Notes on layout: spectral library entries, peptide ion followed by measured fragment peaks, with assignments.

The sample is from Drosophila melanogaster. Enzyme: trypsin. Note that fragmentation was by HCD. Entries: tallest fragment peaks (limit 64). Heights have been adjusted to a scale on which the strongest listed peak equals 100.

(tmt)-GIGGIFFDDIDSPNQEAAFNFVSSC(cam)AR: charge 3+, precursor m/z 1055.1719
115.09	9	?
120.08	97	imm F
136.08	27	?
158.09	8	y1-17
167.08	17	?
175.12	49	y1
184.11	10	PN-28 internal
201.12	11	DI-28 internal
212.10	45	PN internal
229.12	9	DI internal
229.13	21	y2-17
230.17	32	intact tag
243.11	8	NQ internal
246.16	11	y2
258.11	9	QE internal
262.12	19	FN internal
287.19	15	b1
288.20	26	?
323.14	12	?
329.15	9	QEA internal
340.16	32	y6(2+)
341.15	11	?
343.20	8	?
372.28	13	a2
376.28	11	?
378.13	13	FDD internal
400.28	23	b2
406.19	10	y3
452.18	9	?
457.30	13	b3
469.20	17	PNQE internal
475.25	16	?
493.22	18	y4
514.32	41	b4
525.20	9	FFDD internal
580.25	53	y5
599.41	50	a5
627.40	91	b5
679.32	25	y6
679.36	17	?
685.39	27	?
746.48	14	a6
774.47	76	b6
826.39	28	y7
848.46	18	?
893.55	10	a7
921.54	18	b7
940.43	45	y8
1036.57	33	b8
1060.58	14	?
1076.57	26	?
1087.50	51	y9
1151.60	100	b9
1158.54	50	y10
1175.63	8	?
1229.58	45	y11
1264.68	17	b10
1358.62	25	y12
1379.71	44	b11
1448.73	11	b12-18
1466.74	21	b12
1469.65	9	y13-17
1697.77	9	y15
1698.77	12	y15 iso1
Chance of being right: 99%

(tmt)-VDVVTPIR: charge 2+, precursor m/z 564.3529
112.09	11	imm R-17
115.09	8	?
116.07	10	?
120.08	12	?
133.04	10	?
140.08	6	?
156.11	9	?
157.10	8	?
158.09	17	y1-17
167.08	15	?
167.15	7	?
171.11	7	TP-28 internal
175.12	100	y1
183.15	52	PI-28 internal
185.09	15	?
187.11	9	DV-28 internal
188.16	12	?
199.11	6	TP internal
211.14	23	PI internal
212.14	17	?
212.83	7	?
212.83	8	?
215.10	15	DV internal
228.17	8	?
230.17	84	intact tag
240.17	30	?
255.15	25	?
271.18	15	y2-17
286.14	10	?
287.14	12	?
301.24	17	a1
309.19	10	?
314.15	14	?
314.17	7	DVV internal
329.24	14	b1
332.16	6	?
352.20	42	?
368.23	50	y3-17
369.22	13	?
372.28	6	?
385.26	23	y3
425.25	6	?
442.28	7	?
444.27	98	b2
469.28	9	y4-17
486.30	10	y4
492.19	7	?
515.34	12	a3
543.33	75	b3
585.37	7	y5
614.41	11	a4
640.41	11	?
642.40	41	b4
684.44	42	y6
699.43	10	?
725.44	17	b5-18
743.45	17	b5
799.47	14	y7
860.41	27	?
926.54	6	?
969.57	15	?
970.57	26	?
972.58	8	?
973.58	8	?
Chance of being right: 99%

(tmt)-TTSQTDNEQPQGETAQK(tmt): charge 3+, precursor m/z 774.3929
115.09	35	?
175.12	8	?
198.12	22	QP-28 internal
208.11	8	?
209.09	8	?
216.10	10	SQ internal
217.08	9	TD internal
226.08	10	NE-18 internal
226.12	62	QP internal
230.08	7	DN internal
230.17	63	intact tag
240.10	10	?
244.09	12	NE internal
283.14	23	PQG internal
298.10	7	?
331.22	14	b1
337.15	12	?
365.70	10	?
376.28	71	y1
384.19	10	?
395.16	7	?
412.18	16	PQGE internal
432.27	25	b2
473.33	11	?
475.00	12	?
486.77	9	y7-18(2+)
487.31	17	y2-17
491.30	7	a3
495.22	8	?
501.29	13	b3-18
504.34	60	y2
519.30	36	b3
526.78	13	?
535.79	7	y8-17(2+)
536.33	15	?
544.30	26	y8(2+)
553.76	29	?
570.38	11	?
575.37	62	y3
619.36	20	a4
629.35	8	b4-18
647.36	60	b4
667.44	7	?
676.42	75	y4
702.99	13	?
720.41	9	a5
748.41	34	b5
805.46	21	y5
844.47	9	y6-18
845.42	8	b6-18
862.49	100	y6
863.43	100	b6
960.45	9	b7-17
973.52	17	y7-17
977.48	51	b7
990.54	16	y7
1078.52	33	a8
1087.60	86	y8
1105.53	7	?
1106.52	66	b8
1123.55	23	?
1206.58	18	a9
1217.55	9	b9-17
1234.58	47	b9
Chance of being right: 99%